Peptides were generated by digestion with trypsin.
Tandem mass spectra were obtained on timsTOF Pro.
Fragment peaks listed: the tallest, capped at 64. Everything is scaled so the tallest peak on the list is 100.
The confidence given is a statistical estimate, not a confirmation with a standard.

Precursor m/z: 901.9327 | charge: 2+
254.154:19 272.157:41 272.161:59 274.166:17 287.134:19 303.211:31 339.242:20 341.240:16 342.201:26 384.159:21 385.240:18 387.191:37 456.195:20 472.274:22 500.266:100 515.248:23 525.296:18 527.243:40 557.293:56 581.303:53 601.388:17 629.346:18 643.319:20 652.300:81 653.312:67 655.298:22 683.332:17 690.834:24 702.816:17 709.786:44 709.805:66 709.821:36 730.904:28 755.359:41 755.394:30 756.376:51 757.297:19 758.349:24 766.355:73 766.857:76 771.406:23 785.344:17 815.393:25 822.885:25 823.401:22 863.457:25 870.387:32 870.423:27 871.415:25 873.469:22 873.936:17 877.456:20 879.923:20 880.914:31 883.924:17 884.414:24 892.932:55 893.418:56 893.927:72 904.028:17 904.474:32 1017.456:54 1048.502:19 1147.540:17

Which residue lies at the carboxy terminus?
K, lysine.

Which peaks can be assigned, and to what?
303.211 -> y2, 581.303 -> y4, 755.359 -> y6, 870.387 -> y7, 1017.456 -> y8, 652.300 -> y11++, 709.805 -> y12++, 766.355 -> y13++, 822.885 -> y14++, 272.161 -> b3, 385.240 -> b4, 500.266 -> b5, 557.293 -> b6, 1048.502 -> b10, 254.154 -> b3-H2O, 472.274 -> a5, 892.932 -> p-H2O++, 893.418 -> p-NH3++, 287.134 -> int GTQ, 342.201 -> int LID, 766.857 -> y13++ iso1, 893.927 -> p-NH3++ iso1

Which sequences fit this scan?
{"GTLIDGTQFDSSYDRK": 0.99}

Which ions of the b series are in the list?
b3, b4, b5, b6 and b10.

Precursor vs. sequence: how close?
Theoretical m/z 901.9314; mass error +1.4 ppm.